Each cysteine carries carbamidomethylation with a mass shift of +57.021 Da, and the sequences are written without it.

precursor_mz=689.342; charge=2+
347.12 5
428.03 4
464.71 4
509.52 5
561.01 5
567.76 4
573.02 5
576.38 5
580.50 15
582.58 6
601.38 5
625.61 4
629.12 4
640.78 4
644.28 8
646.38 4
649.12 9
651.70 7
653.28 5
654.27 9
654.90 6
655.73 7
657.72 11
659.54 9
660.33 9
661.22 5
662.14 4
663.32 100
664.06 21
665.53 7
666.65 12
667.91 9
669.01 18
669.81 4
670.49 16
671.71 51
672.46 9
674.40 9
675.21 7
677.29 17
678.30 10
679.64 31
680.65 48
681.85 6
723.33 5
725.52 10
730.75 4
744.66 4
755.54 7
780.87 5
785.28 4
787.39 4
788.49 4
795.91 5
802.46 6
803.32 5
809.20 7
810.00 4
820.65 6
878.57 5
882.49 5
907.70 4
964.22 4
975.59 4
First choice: AFGAGGEQEVVSAR
Estimated confidence: probable, 90%
Elemental formula: C58H92N18O21
Bond coverage: 2 of 13
Protein match: Hflx-type G domain-containing protein (SELMODRAFT_91633, D8REG0)
Position in protein: 178-191
Order not fixed by the main ion series: A1-F2, G3-A4, G5-R14
Peaks accounted for:
580.50 → y12²⁺
347.12 → b4
680.65 → prec-H2O²⁺

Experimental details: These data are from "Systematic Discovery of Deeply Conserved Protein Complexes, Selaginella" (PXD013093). The origin of the sample is Selaginella moellendorffii. Protein cleavage by trypsin. The peptides were measured on Orbitrap Fusion Lumos. Fragments were measured at unit resolution, so match them within 0.5 m/z.